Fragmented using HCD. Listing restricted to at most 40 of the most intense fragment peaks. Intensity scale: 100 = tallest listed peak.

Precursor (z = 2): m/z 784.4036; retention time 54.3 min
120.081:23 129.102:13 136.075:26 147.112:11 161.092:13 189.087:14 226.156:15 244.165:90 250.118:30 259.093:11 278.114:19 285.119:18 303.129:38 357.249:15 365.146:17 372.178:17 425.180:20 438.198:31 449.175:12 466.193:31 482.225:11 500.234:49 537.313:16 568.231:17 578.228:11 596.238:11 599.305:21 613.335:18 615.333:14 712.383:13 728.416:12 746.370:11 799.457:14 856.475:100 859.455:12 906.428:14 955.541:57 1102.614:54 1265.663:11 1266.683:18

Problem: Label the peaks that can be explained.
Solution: y1 +K (147.112), y2 +P (244.165), y3 +I (357.249), y5 +Q(deam)E (615.333), y6 +I (728.416), y7 +A (799.457), y8 +G (856.475), y9 +V (955.541), y10 +F (1102.614), y11 +Y (1265.663), b2 +TS (189.087), b3 +N (303.129), b4 +Y (466.193), y1-H2O (129.102), y2-H2O (226.156), b3-H2O (285.119), b5-NH3 (596.238), a2 (161.092), a4 (438.198), internal-NY-CO (250.118), internal-Q(deam)E (259.093), internal-NY (278.114), internal-SNY (365.146), internal-IQ(deam)E (372.178), internal-NYF (425.180), imm(F) (120.081), imm(Y) (136.075)

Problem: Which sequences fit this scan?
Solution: TSNYFVGAIQ(deam)EIPK (confidence 0.99)